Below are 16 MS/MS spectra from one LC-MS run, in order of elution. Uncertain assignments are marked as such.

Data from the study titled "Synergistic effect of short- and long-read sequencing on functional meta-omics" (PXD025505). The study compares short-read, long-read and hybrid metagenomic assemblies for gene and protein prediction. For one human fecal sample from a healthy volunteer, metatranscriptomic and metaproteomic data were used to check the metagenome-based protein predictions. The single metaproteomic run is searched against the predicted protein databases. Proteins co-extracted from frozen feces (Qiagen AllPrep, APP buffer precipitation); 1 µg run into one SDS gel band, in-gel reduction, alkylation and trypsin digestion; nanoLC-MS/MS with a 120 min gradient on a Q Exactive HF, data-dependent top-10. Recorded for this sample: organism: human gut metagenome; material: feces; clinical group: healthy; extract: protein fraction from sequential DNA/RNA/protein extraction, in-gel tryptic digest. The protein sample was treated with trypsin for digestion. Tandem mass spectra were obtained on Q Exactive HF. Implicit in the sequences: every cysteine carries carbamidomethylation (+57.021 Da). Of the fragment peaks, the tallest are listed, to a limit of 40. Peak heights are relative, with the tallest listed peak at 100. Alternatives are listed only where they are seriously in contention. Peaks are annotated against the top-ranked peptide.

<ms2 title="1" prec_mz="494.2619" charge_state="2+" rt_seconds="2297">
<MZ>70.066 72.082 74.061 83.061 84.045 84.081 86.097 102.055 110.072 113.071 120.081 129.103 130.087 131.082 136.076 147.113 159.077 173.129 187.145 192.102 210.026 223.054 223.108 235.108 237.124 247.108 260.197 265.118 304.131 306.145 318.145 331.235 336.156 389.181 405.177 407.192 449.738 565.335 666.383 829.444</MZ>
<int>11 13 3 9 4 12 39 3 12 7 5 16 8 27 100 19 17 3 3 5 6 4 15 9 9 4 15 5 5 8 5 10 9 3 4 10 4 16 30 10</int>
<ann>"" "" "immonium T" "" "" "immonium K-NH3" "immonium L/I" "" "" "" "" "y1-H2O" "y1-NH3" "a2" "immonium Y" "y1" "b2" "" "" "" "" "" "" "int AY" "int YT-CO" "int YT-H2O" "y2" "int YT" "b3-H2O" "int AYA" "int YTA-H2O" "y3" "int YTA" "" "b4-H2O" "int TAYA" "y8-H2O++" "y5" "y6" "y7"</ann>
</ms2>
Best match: ASYTAYALK, confident, 99%
Chemical formula: C46H70N10O14
Share of listed intensity explained: 79%
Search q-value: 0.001

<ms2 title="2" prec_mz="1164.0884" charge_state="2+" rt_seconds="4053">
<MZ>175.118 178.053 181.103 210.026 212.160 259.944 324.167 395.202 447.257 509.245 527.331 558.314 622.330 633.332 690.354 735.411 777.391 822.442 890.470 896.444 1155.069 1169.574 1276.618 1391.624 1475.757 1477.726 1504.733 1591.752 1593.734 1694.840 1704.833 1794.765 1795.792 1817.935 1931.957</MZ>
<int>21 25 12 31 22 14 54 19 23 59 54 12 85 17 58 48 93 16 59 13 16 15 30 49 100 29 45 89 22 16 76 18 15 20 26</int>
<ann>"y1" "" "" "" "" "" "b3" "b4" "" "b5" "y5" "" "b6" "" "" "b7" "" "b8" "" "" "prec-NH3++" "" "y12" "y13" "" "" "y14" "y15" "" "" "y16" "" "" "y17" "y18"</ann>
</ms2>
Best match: VSHANILSIDTTEAESMPGVVR as its M+1 isotope, fairly confident, 90%
Chemical formula: C98H164N28O35S
Share of listed intensity explained: 54%
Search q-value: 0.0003

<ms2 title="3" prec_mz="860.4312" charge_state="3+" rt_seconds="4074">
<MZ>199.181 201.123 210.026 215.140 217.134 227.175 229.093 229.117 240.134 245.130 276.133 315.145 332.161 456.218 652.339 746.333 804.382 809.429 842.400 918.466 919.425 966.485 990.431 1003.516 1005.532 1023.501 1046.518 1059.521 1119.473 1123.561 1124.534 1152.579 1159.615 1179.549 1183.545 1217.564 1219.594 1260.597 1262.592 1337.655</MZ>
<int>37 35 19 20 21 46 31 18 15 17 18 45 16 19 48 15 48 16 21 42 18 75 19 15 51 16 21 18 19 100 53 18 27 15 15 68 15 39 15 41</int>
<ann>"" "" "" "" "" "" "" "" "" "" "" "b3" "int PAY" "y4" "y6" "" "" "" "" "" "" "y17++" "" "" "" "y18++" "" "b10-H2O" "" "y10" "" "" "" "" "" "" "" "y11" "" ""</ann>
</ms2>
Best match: GAWFANPAYVQIHPTCIPVHGDK as its M+1 isotope, fairly confident, 85% or GAWFAN(+0.98)PAYVQIHPTCIPVHGDK, doubtful, 5%
The extra dalton could be deamidation or an isotope peak.
Chemical formula: C119H172N32O31S
Share of listed intensity explained: 31%
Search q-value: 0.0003

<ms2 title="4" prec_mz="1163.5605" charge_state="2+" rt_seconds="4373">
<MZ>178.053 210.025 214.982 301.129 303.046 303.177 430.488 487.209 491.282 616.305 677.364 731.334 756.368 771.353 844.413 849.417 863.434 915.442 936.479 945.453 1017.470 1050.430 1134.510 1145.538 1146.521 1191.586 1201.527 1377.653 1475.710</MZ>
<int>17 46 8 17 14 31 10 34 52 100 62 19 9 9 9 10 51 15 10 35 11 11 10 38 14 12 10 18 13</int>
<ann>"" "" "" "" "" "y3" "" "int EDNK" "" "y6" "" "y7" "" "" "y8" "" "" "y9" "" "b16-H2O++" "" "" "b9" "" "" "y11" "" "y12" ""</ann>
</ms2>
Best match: LYQGEDNKWYIALDPTDAGR as its M+1 isotope, fairly confident, 90%
Chemical formula: C104H153N27O34
Share of listed intensity explained: 41%
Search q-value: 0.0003

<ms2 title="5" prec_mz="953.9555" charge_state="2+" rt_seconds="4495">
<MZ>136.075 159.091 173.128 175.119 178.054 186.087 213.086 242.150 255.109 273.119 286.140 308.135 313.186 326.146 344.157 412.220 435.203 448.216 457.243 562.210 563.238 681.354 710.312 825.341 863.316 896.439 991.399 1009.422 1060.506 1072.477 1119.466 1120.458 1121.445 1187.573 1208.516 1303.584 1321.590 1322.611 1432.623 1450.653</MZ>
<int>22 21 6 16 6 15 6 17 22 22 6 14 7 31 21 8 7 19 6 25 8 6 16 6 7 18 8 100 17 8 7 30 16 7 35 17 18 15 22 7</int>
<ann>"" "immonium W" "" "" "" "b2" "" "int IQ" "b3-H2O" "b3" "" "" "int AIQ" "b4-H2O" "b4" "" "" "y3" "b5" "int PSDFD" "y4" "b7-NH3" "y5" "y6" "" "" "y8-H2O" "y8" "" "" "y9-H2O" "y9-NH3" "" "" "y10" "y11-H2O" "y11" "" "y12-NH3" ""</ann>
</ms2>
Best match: ANSAIQLAQPSDFDWDK as its M+1 isotope, confident, 98%
Chemical formula: C84H124N22O29
Share of listed intensity explained: 72%
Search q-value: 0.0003

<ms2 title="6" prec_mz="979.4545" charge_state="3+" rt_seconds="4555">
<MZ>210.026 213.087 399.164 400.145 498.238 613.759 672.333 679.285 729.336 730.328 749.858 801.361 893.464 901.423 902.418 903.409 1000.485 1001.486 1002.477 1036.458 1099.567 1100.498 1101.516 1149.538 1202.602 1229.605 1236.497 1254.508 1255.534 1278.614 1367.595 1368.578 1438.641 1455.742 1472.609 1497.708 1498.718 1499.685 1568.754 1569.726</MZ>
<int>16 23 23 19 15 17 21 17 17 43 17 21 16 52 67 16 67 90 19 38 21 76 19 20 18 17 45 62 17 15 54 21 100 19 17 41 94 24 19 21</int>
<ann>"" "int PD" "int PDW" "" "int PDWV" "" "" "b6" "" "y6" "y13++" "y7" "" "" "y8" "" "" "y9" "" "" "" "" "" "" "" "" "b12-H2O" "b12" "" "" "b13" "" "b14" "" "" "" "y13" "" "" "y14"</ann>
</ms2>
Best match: SGSFYHTCGGSLIAPDWVVTAGHCISR(+0.98), doubtful, 35%

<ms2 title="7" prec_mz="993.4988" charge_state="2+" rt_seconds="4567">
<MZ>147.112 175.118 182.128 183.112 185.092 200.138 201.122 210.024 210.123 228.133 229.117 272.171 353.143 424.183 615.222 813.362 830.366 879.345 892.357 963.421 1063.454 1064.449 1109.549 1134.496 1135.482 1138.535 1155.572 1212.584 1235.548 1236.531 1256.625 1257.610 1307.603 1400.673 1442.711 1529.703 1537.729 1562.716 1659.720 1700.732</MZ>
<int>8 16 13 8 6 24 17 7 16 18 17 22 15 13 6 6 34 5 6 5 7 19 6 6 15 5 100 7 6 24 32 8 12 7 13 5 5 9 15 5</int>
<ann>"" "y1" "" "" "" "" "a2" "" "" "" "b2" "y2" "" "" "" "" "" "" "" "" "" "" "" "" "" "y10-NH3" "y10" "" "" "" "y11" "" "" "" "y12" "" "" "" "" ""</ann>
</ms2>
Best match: DLLNSWTPENTNTNIPR as its M+1 isotope, fairly confident, 85% or DLLN(+0.98)SWTPENTNTNIPR, doubtful, 5%
The extra dalton could be deamidation or an isotope peak.
Chemical formula: C85H133N25O30
Share of listed intensity explained: 39%
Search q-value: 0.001

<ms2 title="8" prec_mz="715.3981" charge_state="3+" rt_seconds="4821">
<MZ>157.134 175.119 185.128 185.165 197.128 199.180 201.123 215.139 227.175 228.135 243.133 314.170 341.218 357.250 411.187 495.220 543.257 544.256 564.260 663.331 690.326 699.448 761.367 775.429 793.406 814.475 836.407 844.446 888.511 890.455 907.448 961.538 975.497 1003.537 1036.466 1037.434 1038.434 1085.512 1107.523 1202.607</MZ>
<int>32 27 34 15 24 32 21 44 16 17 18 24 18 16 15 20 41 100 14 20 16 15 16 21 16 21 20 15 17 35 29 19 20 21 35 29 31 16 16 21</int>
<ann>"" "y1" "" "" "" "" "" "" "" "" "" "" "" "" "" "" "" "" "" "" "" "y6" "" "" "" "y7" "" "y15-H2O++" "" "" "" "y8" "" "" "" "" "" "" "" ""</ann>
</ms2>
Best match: QPLVATETVDKFDVLVNVR as its M+1 isotope, tentative, 60%

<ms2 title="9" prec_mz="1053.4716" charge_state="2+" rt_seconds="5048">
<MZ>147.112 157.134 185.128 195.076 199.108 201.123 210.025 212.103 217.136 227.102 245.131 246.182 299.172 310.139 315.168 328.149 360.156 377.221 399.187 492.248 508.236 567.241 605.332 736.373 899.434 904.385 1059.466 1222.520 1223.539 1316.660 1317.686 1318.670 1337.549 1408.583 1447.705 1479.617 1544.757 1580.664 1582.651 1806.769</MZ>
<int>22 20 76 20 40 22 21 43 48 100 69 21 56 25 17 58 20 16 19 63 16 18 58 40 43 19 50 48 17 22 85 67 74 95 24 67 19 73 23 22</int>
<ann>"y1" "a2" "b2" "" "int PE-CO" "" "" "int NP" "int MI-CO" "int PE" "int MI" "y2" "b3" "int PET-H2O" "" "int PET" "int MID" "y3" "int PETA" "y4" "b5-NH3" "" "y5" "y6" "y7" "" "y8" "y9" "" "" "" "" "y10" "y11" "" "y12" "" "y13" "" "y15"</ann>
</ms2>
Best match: LANPETAADYCYMIDMVK as its M+1 isotope, confident, 99%
Chemical formula: C91H141N21O30S3
Share of listed intensity explained: 77%
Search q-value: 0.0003

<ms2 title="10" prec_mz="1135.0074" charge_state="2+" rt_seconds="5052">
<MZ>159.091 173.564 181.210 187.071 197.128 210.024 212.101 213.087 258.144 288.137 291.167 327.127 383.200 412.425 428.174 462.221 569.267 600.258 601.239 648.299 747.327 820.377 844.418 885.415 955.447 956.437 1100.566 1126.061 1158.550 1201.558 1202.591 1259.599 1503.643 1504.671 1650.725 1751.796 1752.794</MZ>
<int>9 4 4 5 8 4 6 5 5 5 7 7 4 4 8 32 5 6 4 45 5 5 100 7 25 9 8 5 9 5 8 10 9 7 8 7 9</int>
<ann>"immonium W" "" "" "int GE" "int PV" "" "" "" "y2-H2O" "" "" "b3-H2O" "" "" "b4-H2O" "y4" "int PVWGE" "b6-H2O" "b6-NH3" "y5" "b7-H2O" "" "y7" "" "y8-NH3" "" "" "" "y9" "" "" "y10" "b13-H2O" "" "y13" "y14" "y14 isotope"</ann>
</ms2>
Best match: DTQTATFDETWQPVWGEEK as its M+1 isotope, fairly confident, 90%
Chemical formula: C101H142N24O36
Share of listed intensity explained: 76%
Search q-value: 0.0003

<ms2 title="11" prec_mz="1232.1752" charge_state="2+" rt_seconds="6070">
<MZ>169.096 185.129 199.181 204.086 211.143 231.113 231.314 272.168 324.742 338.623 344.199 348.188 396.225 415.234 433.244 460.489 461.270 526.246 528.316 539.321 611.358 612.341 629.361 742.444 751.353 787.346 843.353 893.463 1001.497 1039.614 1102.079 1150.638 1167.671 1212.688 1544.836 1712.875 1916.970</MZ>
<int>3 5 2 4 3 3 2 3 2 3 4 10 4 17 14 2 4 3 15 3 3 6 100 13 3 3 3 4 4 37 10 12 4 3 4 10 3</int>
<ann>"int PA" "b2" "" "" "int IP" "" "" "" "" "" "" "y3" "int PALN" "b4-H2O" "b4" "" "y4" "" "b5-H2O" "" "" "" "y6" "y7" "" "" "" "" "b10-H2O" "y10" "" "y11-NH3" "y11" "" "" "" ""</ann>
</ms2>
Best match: AIFTIADGETYIQPSLIPALNSK as its M+1 isotope, fairly confident, 90%
Chemical formula: C113H180N26O35
Share of listed intensity explained: 75%
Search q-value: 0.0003

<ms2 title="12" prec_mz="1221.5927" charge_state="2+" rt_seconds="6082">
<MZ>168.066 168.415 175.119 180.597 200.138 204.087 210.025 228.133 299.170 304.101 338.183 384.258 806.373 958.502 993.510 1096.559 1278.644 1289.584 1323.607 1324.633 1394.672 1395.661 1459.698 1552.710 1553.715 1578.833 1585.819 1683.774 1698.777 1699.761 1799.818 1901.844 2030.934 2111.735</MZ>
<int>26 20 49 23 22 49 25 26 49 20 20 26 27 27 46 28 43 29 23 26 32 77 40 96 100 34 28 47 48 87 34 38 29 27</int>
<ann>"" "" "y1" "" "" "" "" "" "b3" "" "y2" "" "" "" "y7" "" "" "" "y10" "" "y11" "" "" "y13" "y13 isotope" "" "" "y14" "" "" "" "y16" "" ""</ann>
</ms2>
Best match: LANIQSMMGTANTDWQDLIYR as its M+1 isotope, fairly confident, 90%
Chemical formula: C105H165N29O34S2
Share of listed intensity explained: 38%
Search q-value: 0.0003

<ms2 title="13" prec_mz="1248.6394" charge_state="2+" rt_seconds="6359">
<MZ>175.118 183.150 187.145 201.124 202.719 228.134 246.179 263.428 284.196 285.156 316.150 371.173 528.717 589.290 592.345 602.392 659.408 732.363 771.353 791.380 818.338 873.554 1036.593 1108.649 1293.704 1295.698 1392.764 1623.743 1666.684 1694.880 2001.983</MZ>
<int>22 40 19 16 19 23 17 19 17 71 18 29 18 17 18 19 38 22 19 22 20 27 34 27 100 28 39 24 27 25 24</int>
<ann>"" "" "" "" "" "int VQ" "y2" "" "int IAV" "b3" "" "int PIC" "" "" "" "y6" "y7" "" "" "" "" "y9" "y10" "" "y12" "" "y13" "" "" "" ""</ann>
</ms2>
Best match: GVQPICFDN(+0.98)AVWAYTLGTAIAVK as its M+1 isotope, tentative, 60% or GVQPICFDNAVWAYTLGTAIAVK as its M+2 isotope, doubtful, 30%
The extra dalton could be deamidation or an isotope peak.

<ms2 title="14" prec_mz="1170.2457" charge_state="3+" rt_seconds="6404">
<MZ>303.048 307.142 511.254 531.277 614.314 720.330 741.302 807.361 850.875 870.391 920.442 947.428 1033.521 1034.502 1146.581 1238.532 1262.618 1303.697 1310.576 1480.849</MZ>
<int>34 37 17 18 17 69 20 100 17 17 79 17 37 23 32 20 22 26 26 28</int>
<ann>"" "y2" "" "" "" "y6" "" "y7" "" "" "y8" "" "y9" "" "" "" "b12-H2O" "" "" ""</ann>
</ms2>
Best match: GTANAIYQNISFIDSYDPEYVIILSGDQICK as its M+1 isotope, tentative, 55%

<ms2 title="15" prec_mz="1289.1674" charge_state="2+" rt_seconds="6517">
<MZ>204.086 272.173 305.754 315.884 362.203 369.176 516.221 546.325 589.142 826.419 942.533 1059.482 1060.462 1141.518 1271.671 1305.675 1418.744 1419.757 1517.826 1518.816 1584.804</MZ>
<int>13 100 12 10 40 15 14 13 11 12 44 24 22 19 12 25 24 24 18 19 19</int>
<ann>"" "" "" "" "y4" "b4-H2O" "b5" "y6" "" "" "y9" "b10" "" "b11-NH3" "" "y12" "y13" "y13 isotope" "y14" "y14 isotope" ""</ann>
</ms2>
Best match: DVTAEQMANVVIAYEPIWAIGTGK as its M+1 isotope, fairly confident, 85%
Chemical formula: C116H182N28O36S
Share of listed intensity explained: 57%
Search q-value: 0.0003

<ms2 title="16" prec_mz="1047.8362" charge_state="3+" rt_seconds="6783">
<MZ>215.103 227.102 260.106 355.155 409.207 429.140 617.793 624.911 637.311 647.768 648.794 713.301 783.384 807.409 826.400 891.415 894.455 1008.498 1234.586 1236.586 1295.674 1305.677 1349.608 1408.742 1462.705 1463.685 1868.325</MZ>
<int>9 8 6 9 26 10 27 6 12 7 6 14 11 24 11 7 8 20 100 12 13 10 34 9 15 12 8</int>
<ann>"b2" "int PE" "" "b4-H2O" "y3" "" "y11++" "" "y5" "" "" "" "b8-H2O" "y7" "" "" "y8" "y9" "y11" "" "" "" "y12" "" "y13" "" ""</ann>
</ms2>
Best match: DVGTIDSLWEANM(+15.99)EVLDPENSGIDIFDK as its M+3 isotope, leaning, 80% or DVGTIDSLWEAN(+0.98)M(+15.99)EVLDPENSGIDIFDK as its M+2 isotope, doubtful, 5%
The extra dalton could be deamidation or an isotope peak.